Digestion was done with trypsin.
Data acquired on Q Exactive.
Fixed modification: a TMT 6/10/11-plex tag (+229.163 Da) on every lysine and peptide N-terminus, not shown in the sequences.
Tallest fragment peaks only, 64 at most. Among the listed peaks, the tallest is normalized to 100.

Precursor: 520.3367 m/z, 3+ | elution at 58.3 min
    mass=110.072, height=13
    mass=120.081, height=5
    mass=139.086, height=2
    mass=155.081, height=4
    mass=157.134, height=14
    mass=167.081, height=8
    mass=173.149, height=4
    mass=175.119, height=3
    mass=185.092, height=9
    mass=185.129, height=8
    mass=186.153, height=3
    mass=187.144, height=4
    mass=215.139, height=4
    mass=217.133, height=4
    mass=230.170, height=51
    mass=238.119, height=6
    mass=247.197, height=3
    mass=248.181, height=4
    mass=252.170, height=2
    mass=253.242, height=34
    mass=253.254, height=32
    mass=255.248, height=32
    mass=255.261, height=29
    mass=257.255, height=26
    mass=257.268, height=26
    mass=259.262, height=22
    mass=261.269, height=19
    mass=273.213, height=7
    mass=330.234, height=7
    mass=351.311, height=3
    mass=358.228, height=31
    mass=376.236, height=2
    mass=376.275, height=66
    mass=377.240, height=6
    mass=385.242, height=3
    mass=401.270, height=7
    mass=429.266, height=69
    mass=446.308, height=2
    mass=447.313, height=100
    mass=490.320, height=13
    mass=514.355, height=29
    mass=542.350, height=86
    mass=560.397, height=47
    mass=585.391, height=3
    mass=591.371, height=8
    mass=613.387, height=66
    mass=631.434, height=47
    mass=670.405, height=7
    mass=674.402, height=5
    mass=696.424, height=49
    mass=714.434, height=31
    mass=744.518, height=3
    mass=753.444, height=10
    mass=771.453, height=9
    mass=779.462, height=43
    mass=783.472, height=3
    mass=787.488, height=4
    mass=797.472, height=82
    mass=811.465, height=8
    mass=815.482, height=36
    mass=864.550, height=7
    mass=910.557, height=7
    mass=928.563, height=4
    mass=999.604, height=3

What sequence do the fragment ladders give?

The precursor is at m/z 520.3367, its charge is 3+, and its neutral mass is 1557.988 Da.

y-ion ladder, read starting at the C-terminus, from H2O plus a proton (19.018):
y1 376.275: +357.257 = K(+229.16)
y2 447.313: +71.038 = A
y3 560.397: +113.084 = L/I
y4 631.434: +71.037 = A
y5 744.518: +113.084 = L/I
Subtracting the last y ion from MH+: 814.48 = a stretch of undetermined residues

b ions: N-terminus first, starting mass one proton (1.007):
b1 358.228: +357.221 = Q with the terminal +229.16
b2 429.266: +71.038 = A
b3 542.350: +113.084 = L/I
b4 613.387: +71.037 = A
b5 714.434: +101.047 = T
b6 815.482: +101.048 = T
b7 928.563: +113.081 = L/I
b8 999.604: +71.041 = A
How far from the last b ion to MH+ minus water? 541.38 = a stretch of undetermined residues

The assignment is QAIATTIALAK, and calculation gives its mass as 1557.986 Da. The steps do not tell L from I, so the letters chosen there are not shown by the ladders.

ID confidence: 0.99
Assignments: 157.134 int AI-CO; 185.129 int AI; 187.144 int TI-CO; 215.139 int TI; 230.170 cleaved tag; 330.234 a1; 358.228 b1; 376.275 y1; 401.270 a2; 429.266 b2; 447.313 y2; 514.355 a3; 542.350 b3; 560.397 y3; 585.391 a4; 613.387 b4; 631.434 y4; 696.424 b5-H2O; 714.434 b5; 744.518 y5; 787.488 a6; 797.472 b6-H2O; 815.482 b6; 910.557 b7-H2O; 928.563 b7; 999.604 b8